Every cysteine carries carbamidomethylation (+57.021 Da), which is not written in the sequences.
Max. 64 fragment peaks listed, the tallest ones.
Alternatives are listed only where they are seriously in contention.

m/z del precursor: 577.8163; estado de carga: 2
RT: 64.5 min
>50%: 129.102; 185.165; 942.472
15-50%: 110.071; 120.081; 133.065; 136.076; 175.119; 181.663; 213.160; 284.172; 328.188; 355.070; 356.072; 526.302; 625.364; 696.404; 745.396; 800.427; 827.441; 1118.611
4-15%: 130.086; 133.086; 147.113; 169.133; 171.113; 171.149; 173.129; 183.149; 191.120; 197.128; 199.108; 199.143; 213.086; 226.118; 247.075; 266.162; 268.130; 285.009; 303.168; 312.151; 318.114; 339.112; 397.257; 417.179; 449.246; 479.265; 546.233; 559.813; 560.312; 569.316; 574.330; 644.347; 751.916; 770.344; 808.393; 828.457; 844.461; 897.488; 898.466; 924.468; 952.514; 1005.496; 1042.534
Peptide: LVDMAVELHK
Assignment confidence: 0.99
Modified residues: none; Share of listed intensity explained: 53%; Backbone bonds with an ion: 8 of 9; From protein: Acyl-CoA dehydrogenase FadE7 (fadE7, P95208); Location: 296-305; Order taken from the database: L1-V2
Assigned peaks: 147.113 is y_1, 284.172 is y_2, 397.257 is y_3, 526.302 is y_4, 625.364 is y_5, 696.404 is y_6, 827.441 is y_7, 942.472 is y_8, 213.160 is b_2, 328.188 is b_3, 129.102 is y_1-18, 130.086 is y_1-17, 266.162 is y_2-18, 924.468 is y_8-18, 185.165 is a_2, 171.113 is AV internal, 247.075 is DM internal, 318.114 is DMA internal, 417.179 is VDMA internal, 479.265 is VELH internal, 110.071 is immonium H

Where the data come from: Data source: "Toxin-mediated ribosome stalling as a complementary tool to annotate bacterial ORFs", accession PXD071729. The sample material stems from Mycobacterium tuberculosis H37Rv. Protease: trypsin. The mass spectrometer was Orbitrap Eclipse.